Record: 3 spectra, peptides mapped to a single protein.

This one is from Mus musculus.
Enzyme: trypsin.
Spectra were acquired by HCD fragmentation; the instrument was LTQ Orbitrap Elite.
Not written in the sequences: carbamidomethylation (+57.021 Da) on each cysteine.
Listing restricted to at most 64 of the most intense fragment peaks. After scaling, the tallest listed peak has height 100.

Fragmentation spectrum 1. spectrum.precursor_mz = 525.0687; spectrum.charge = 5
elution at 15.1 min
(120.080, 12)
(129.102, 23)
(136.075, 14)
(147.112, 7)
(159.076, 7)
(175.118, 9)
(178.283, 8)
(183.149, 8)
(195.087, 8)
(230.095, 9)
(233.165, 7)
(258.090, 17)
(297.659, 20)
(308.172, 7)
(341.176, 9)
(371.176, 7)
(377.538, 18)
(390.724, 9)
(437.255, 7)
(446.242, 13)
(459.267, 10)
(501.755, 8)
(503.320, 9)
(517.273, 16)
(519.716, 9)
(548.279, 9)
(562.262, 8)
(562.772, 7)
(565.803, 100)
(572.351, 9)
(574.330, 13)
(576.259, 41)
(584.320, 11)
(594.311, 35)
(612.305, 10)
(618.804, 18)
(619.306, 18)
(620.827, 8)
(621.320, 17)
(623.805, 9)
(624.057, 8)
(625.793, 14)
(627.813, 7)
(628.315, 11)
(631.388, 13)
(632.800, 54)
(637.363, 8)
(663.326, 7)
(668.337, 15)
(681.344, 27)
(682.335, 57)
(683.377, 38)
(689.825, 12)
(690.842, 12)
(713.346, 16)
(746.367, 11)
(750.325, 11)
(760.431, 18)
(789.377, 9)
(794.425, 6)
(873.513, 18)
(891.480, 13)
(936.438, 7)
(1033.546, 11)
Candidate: LPCTCHRPELVQPCLEQSLRK 0.99
Ions assigned: 147.11 (y1); 631.39 (y5); 760.43 (y6); 873.51 (y7); 437.26 (y7 2+); 1033.55 (y8); 517.27 (y8 2+); 565.80 (y9 2+); 377.54 (y9 3+); 371.18 (b3); 576.26 (b9 2+); 632.80 (b10 2+); 682.34 (b11 2+); 746.37 (b12 2+); 129.10 (y1-H2O); 620.83 (y10-H2O 2+); 621.32 (y10-NH3 2+); 183.15 (a2); 230.10 (internal PC-CO); 258.09 (internal PC)

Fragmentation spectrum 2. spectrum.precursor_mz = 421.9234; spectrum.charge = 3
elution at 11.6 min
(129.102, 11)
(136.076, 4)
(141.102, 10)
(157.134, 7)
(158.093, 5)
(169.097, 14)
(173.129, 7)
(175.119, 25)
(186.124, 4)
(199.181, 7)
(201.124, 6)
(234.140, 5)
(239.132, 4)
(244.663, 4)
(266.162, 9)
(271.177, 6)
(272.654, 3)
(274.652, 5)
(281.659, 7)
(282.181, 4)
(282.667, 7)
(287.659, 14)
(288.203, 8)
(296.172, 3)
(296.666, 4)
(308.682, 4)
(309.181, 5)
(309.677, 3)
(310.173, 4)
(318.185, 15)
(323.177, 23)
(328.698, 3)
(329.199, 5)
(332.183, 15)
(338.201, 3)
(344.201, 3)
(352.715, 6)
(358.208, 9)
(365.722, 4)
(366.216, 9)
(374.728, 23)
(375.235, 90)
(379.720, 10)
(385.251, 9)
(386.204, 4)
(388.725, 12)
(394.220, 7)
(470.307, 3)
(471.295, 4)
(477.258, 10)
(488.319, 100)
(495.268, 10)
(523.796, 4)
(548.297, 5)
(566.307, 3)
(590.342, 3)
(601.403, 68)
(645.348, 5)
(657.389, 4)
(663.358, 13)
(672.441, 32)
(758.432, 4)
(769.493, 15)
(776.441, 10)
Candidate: HKQTPALISLR 0.99
Ions assigned: 175.12 (y1); 288.20 (y2); 375.24 (y3); 488.32 (y4); 244.66 (y4 2+); 601.40 (y5); 672.44 (y6); 769.49 (y7); 385.25 (y7 2+); 266.16 (b2); 394.22 (b3); 495.27 (b4); 296.67 (b5 2+); 663.36 (b6); 332.18 (b6 2+); 776.44 (b7); 388.73 (b7 2+); 158.09 (y1-NH3); 271.18 (y2-NH3); 358.21 (y3-NH3); 470.31 (y4-H2O); 471.30 (y4-NH3); 477.26 (b4-H2O); 239.13 (b4-H2O 2+); 287.66 (b5-H2O 2+); 645.35 (b6-H2O); 323.18 (b6-H2O 2+); 758.43 (b7-H2O); 379.72 (b7-H2O 2+); 141.10 (internal PA-CO); 169.10 (internal PA); 173.13 (internal IS-CO); 201.12 (internal IS); 282.18 (internal PAL)

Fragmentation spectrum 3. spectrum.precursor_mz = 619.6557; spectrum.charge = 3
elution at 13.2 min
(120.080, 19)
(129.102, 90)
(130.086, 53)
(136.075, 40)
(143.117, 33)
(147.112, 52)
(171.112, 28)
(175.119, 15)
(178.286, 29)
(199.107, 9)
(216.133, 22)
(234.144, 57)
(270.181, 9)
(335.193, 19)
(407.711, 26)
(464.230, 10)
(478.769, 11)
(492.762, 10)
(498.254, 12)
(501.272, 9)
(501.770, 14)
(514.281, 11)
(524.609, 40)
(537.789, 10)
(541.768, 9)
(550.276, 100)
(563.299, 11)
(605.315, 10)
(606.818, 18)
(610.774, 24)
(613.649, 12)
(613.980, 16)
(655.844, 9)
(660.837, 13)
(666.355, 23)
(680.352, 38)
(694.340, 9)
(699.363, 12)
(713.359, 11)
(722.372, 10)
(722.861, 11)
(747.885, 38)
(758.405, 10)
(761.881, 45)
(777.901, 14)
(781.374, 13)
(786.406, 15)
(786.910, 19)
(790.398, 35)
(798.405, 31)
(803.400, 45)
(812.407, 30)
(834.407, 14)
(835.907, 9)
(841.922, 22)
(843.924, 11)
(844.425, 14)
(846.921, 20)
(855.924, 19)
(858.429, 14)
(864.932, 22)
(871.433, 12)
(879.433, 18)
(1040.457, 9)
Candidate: VADGTVRREDIFYTSK 0.99
Ions assigned: 147.11 (y1); 234.14 (y2); 335.19 (y3); 498.25 (y4); 758.41 (y6); 786.41 (y13 2+); 524.61 (y13 3+); 843.92 (y14 2+); 879.43 (y15 2+); 171.11 (b2); 492.76 (b9 2+); 550.28 (b10 2+); 606.82 (b11 2+); 680.35 (b12 2+); 761.88 (b13 2+); 812.41 (b14 2+); 855.92 (b15 2+); 129.10 (y1-H2O); 130.09 (y1-NH3); 216.13 (y2-H2O); 777.90 (y13-NH3 2+); 541.77 (b10-NH3 2+); 803.40 (b14-H2O 2+); 846.92 (b15-H2O 2+); 143.12 (a2); 613.65 (precursor-H2O 3+); 613.98 (precursor-NH3 3+); 120.08 (imm. F); 136.08 (imm. Y); 786.91 (y13 2+ 13C); 844.43 (y14 2+ 13C)

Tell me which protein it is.
Aldo-keto reductase family 1, member C-like (Akr1cl, Q3UXL1).

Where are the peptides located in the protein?
VADGTVRREDIFYTSK (68-83), LPCTCHRPELVQPCLEQSLRK (84-104), HKQTPALISLR (247-257).

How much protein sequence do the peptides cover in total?
Residues covered: 48; residues in the protein: 322; coverage: 15%.